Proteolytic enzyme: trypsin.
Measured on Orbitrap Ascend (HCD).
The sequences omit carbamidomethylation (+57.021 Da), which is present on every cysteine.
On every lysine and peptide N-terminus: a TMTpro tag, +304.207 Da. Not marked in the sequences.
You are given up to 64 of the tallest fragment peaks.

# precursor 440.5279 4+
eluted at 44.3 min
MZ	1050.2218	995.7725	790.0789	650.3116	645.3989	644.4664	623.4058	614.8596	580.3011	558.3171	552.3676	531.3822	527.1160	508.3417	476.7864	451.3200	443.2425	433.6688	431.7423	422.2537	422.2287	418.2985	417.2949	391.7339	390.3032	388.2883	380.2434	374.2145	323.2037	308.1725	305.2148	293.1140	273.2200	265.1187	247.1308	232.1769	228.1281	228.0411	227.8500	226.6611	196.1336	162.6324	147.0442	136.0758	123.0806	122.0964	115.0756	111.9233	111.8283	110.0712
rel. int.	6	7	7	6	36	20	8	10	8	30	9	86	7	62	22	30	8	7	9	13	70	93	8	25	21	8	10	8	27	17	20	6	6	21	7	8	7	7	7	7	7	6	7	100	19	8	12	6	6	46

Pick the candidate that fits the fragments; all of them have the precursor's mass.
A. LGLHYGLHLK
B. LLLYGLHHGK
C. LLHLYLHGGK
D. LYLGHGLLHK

(B)

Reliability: 99%
Fragment matches: y(1) (451.3200), y(2) (508.3417), y(3) (645.3989), y(3)(2+) (323.2037), y(4)(2+) (391.7339), y(6)(2+) (476.7864), y(7)(2+) (558.3171), y(8)(2+) (614.8596), b(1) (418.2985), b(2) (531.3822), b(3) (644.4664), a(1) (390.3032), int GLH (308.1725), imm. H (110.0712), imm. Y (136.0758), whole tag (305.2148)